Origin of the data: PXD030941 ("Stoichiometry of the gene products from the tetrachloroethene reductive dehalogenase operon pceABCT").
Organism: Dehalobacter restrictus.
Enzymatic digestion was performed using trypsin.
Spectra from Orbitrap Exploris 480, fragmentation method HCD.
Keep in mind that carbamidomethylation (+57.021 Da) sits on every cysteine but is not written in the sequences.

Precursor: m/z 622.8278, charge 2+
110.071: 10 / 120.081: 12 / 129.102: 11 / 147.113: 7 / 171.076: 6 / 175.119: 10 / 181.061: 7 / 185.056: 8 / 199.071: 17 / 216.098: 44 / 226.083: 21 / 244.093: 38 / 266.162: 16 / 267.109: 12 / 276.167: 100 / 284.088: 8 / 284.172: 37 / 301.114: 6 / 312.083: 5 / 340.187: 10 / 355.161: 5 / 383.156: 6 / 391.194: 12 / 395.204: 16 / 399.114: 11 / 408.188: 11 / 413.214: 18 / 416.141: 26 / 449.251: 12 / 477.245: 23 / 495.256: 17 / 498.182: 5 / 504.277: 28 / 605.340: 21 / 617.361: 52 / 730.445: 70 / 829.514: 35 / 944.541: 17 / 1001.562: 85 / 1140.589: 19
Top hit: NEGDVLIIDTR (0.99)
Modified residues: none | Elemental formula: C52H89N15O20 | Error: +0.2 ppm | Matched intensity: 65% | Backbone bonds with an ion: 9 of 10 | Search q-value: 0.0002 | From protein: Elongation factor P (efp, A0A857DIC0) | Protein positions: 167-177 | Organism: Dehalobacter restrictus | Residues whose order the peaks leave open: N1-E2
Peak annotations: 276.167 [y2], 1001.562 [y9], 730.445 [y6], 617.361 [y5], 216.098 [a2], 244.093 [b2], 829.514 [y7], 504.277 [y4], 416.141 [b4], 226.083 [b2-H2O], 944.541 [y8], 391.194 [y3], 399.114 [b4-NH3], 175.119 [y1], 284.088 [b3-NH3], 301.114 [b3], 498.182 [b5-NH3]